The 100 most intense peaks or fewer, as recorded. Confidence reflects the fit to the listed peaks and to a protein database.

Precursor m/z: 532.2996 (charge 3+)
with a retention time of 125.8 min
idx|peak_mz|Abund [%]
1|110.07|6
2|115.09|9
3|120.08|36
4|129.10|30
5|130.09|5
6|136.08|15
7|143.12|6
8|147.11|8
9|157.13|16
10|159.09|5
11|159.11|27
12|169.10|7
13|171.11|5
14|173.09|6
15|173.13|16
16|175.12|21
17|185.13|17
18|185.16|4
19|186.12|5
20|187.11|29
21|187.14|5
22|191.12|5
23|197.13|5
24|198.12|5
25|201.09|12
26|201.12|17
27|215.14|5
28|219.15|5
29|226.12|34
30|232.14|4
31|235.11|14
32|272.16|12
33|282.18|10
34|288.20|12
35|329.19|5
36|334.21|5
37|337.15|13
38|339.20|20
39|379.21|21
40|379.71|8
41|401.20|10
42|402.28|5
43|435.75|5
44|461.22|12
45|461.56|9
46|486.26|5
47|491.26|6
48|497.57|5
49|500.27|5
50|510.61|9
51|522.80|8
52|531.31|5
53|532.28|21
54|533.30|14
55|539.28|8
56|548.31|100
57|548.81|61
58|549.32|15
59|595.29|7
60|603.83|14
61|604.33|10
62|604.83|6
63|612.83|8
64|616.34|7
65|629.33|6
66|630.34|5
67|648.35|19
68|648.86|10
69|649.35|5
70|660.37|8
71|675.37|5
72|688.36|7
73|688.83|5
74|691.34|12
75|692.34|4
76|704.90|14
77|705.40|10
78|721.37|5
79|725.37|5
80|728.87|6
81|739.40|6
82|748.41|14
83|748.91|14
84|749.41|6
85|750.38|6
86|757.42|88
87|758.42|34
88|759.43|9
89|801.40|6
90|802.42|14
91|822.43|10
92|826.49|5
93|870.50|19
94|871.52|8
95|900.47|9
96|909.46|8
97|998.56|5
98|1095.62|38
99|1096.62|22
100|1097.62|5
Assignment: VSLAEPQLPEEVRK - 0.99
Modifications: none; Matched intensity: 66%; Bonds covered: 11 of 13; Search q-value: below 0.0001; Measured neutral mass: 1593.877 Da; Order taken from the database: V12-R13
Assigned peaks: 548.31: y9 2+, 757.42: y6, 548.81: y9 2+ 13C, 1095.62: y9, 226.12: int PQ, 758.42: y6 13C, 129.10: y1-H2O, 187.11: b2, 159.11: a2, 1096.62: y9 13C, 379.21: y6 2+, 339.20: int PQL, 870.50: y7, 648.35: y11 2+, 201.12: int SL, 185.13: int LA, 157.13: int LA-CO, 173.13: int SL-CO, 704.90: y12 2+, 748.41: y13 2+, 748.91: y13 2+ 13C, 603.83: y10-H2O 2+, 201.09: int AE, 272.16: int SLA, 705.40: y12 2+ 13C, 282.18: b3-H2O, 648.86: y11 2+ 13C, 604.33: y10-H2O 2+ 13C, 401.20: int SLAE, 759.43: y6 13C2, 379.71: y6 2+ 13C, 147.11: y1, 871.52: y7 13C, 612.83: y10 2+, 660.37: y5, 169.10: b2-H2O, 739.40: y6-H2O, 749.41: y13 2+ 13C2, 604.83: y10-H2O 2+ 13C2, 173.09: int AE-CO, 649.35: y11 2+ 13C2, 998.56: y8, 402.28: y3, 435.75: y7 2+, 500.27: b5, 1097.62: y9 13C2, 130.09: y1-NH3, 198.12: int PQ-CO

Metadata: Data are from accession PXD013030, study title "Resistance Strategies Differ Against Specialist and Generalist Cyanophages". Sample conditions: organism: Synechococcus; treatment: cyanophage infection. Protease: trypsin. Instrument and fragmentation method: Q Exactive, HCD.